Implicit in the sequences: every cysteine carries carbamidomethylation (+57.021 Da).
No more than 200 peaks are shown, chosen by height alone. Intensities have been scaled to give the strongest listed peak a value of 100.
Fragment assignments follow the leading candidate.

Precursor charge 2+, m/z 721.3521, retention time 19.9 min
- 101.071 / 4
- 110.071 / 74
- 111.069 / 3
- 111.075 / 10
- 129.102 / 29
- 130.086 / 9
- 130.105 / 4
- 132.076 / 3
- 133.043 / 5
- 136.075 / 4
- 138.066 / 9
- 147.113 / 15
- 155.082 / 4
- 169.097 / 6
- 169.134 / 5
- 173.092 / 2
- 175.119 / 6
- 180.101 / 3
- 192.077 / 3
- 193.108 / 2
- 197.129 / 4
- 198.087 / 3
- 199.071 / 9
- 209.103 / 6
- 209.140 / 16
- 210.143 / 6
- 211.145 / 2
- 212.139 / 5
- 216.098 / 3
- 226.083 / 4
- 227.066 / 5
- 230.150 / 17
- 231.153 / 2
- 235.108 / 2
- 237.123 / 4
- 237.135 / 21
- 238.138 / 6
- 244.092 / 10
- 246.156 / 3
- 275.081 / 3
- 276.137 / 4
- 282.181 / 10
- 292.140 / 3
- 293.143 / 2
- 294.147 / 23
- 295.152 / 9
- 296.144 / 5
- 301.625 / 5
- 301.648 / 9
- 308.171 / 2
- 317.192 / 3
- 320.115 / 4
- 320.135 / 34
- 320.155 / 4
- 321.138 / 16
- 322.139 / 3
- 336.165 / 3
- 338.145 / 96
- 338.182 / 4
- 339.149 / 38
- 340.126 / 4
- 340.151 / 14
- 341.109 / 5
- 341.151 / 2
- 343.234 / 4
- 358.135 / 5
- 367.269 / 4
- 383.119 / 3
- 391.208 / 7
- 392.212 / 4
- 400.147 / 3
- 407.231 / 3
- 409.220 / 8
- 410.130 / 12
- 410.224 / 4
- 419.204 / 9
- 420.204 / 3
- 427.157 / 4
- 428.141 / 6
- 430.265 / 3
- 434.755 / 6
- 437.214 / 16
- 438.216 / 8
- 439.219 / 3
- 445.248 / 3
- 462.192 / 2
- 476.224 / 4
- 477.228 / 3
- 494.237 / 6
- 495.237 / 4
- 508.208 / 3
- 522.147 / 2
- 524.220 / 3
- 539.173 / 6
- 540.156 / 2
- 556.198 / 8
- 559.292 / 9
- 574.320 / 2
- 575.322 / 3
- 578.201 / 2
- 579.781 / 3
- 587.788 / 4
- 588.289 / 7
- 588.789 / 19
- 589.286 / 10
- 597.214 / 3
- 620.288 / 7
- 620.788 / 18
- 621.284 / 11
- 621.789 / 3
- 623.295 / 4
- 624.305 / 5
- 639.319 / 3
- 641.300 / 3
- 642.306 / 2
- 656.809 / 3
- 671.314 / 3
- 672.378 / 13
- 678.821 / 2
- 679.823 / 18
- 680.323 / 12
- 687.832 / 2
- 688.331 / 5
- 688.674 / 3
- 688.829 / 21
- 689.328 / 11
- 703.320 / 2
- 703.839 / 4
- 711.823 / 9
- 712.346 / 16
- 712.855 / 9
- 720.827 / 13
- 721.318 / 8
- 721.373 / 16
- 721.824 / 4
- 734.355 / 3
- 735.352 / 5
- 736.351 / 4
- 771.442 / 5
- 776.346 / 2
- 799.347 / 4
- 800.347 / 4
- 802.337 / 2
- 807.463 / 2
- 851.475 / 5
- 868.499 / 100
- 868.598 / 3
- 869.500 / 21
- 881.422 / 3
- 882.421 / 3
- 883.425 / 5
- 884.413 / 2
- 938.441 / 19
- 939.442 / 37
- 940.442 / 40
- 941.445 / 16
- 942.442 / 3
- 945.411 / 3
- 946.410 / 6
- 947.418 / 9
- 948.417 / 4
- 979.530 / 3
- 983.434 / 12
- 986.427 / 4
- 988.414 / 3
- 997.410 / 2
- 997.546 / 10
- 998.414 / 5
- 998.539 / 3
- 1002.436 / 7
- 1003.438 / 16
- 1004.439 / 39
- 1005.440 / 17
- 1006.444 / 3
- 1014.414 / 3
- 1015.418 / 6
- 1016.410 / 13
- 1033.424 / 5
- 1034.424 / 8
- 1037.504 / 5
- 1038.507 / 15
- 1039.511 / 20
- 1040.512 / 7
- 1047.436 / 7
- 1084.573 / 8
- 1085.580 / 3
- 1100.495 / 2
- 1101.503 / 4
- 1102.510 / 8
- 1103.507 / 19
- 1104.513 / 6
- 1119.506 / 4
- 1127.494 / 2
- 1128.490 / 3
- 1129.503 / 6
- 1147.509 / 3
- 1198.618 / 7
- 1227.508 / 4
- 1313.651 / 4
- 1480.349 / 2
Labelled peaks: 175.119 [y1], 246.156 [y2], 317.192 [y3], 445.248 [y4], 559.292 [y5], 672.378 [y6], 771.442 [y7], 868.499 [y8], 434.755 [y8++], 997.546 [y9], 1084.573 [y10], 1198.618 [y11], 1313.651 [y12], 244.092 [b2], 358.135 [b3], 883.425 [b8], 851.475 [y8-NH3], 979.530 [y9-H2O], 226.083 [b2-H2O], 227.066 [b2-NH3], 340.126 [b3-H2O], 341.109 [b3-NH3], 427.157 [b4-H2O], 428.141 [b4-NH3], 556.198 [b5-H2O], 101.071 [a1], 216.098 [a2], 712.346 [precursor-H2O++], 869.500 [y8 isotope], 1085.580 [y10 isotope]
Sequence: QDNSEPVLNQAAR (99%)
PTMs: none
Error: -4.2 ppm
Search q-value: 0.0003
Protein: Nidogen-2 (nid2.S, A0A1L8F057)
Residues: 127-139
Protein's organism: Xenopus laevis
Neutral mass: 1440.690 Da
Likely interfering peptide: EAHVGFCSGSIM(+15.99)K, 2+, precursor 719.82. Ions: 147.113 [y1], 294.147 [y2], 338.145 [b3], 407.231 [y3], 437.214 [b4], 494.237 [b5], 641.300 [b6], 945.411 [y8], 1002.436 [y9], 1101.503 [y10]

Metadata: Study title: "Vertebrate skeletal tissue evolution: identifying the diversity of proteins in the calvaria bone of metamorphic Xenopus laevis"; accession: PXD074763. The origin of the sample is Xenopus laevis. Conditions of this sample: material: calvaria bone (frontoparietal); time: stage NF60 (metamorphic tadpole). Peptides were produced with trypsin as the protease. Precursors were fragmented using HCD; instrument: Q Exactive HF-X.